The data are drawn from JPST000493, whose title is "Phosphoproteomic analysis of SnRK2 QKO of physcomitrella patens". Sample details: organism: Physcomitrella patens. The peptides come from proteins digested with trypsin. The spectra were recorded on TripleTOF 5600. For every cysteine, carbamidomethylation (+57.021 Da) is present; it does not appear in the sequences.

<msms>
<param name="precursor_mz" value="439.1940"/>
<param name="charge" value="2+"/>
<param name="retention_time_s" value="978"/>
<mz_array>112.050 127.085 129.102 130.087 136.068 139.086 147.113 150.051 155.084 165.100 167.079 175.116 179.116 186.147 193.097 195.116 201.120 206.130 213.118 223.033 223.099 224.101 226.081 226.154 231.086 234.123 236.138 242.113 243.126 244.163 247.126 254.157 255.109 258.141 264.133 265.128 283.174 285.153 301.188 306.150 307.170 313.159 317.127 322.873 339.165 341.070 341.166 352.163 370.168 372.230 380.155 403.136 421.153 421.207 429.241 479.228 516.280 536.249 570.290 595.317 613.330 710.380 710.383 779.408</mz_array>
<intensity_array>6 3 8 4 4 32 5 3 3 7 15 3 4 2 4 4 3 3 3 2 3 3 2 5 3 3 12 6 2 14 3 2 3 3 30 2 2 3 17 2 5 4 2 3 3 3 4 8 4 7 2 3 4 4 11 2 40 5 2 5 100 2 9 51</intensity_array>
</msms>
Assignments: 147.113 (y1); 244.163 (y2); 301.188 (y3); 372.230 (y4); 429.241 (y5); 516.280 (y6); 613.330 (y7); 307.170 (y7^2); 710.383 (y8); 129.102 (y1-H2O); 130.087 (y1-NH3); 226.154 (y2-H2O); 283.174 (y3-H2O); 595.317 (y7-H2O); 167.079 (b2-H3PO4); 264.133 (b3-H3PO4); 479.228 (b6-H3PO4); 536.249 (b7-H3PO4); 224.101 (internal PSG-H2O); 242.113 (internal PSG); 339.165 (internal PPSG)
Peptide matches:
  S(ph)PPSGAGPK (prob. 99%)
PTMs: phosphorylation on S1
Elemental formula: C34H57N10O15P
Calculated monoisotopic mass: 876.3742 Da
Precursor error: -0.9 ppm
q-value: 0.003
Order not fixed by the main ion series: none